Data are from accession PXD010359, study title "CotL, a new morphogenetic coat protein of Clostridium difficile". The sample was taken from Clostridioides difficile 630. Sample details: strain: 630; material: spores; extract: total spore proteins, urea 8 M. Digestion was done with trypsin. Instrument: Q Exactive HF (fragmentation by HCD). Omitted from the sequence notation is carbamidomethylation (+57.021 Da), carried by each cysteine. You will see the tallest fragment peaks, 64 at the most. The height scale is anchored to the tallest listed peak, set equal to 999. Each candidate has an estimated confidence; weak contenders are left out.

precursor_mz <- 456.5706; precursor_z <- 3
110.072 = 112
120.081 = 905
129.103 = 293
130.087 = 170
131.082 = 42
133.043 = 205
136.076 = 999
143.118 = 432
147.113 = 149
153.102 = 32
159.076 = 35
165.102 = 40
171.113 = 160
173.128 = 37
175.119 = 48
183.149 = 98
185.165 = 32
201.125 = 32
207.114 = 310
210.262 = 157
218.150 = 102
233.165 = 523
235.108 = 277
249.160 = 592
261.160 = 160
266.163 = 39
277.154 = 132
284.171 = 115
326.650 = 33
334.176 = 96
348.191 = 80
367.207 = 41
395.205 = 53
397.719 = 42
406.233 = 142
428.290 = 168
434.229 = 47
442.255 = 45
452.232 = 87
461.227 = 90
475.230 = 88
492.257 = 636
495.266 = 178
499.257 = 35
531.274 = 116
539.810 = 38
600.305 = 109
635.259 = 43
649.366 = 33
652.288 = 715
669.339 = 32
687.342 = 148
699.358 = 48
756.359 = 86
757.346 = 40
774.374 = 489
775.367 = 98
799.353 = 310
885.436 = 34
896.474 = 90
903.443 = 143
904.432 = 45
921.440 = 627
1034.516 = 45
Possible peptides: {"VAYIFSSTNTHK": "99%"}
Modified residues: none | Elemental formula: C62H94N16O19 | Monoisotopic mass: 1366.6881 Da | Mass error: +1.4 ppm | Bonds covered: 9 of 11 | Protein match: Uncharacterized protein (CD630_23690, Q185P2) | Residues: 3-14 | Protein's organism: Clostridioides difficile | Observed mass: 1366.690 Da
Fragment annotation:
110.072 = 112 [imm H]
120.081 = 905 [imm F]
129.103 = 293 [y(1)-H2O+]
130.087 = 170 [y(1)-NH3+]
131.082 = 42 [unassigned]
133.043 = 205 [unassigned]
136.076 = 999 [imm Y]
143.118 = 432 [a(2)+]
147.113 = 149 [y(1)+]
153.102 = 32 [b(2)-H2O+]
159.076 = 35 [unassigned]
165.102 = 40 [unassigned]
171.113 = 160 [b(2)+]
173.128 = 37 [unassigned]
175.119 = 48 [unassigned]
183.149 = 98 [unassigned]
185.165 = 32 [unassigned]
201.125 = 32 [unassigned]
207.114 = 310 [int. AY-CO]
210.262 = 157 [unassigned]
218.150 = 102 [unassigned]
233.165 = 523 [int. IF-CO]
235.108 = 277 [int. AY]
249.160 = 592 [int. YI-CO]
261.160 = 160 [int. IF]
266.163 = 39 [y(2)-H2O+]
277.154 = 132 [int. YI]
284.171 = 115 [y(2)+]
326.650 = 33 [unassigned]
334.176 = 96 [b(3)+]
348.191 = 80 [int. AYI]
367.207 = 41 [y(3)-H2O+]
395.205 = 53 [unassigned]
397.719 = 42 [unassigned]
406.233 = 142 [unassigned]
428.290 = 168 [unassigned]
434.229 = 47 [unassigned]
442.255 = 45 [unassigned]
452.232 = 87 [unassigned]
461.227 = 90 [y(8)++]
475.230 = 88 [unassigned]
492.257 = 636 [unassigned]
495.266 = 178 [unassigned]
499.257 = 35 [y(4)+]
531.274 = 116 [unassigned]
539.810 = 38 [unassigned]
600.305 = 109 [y(5)+]
635.259 = 43 [unassigned]
649.366 = 33 [unassigned]
652.288 = 715 [unassigned]
669.339 = 32 [unassigned]
687.342 = 148 [y(6)+]
699.358 = 48 [unassigned]
756.359 = 86 [y(7)-H2O+]
757.346 = 40 [y(7)-NH3+]
774.374 = 489 [y(7)+]
775.367 = 98 [unassigned]
799.353 = 310 [unassigned]
885.436 = 34 [unassigned]
896.474 = 90 [unassigned]
903.443 = 143 [unassigned]
904.432 = 45 [unassigned]
921.440 = 627 [y(8)+]
1034.516 = 45 [y(9)+]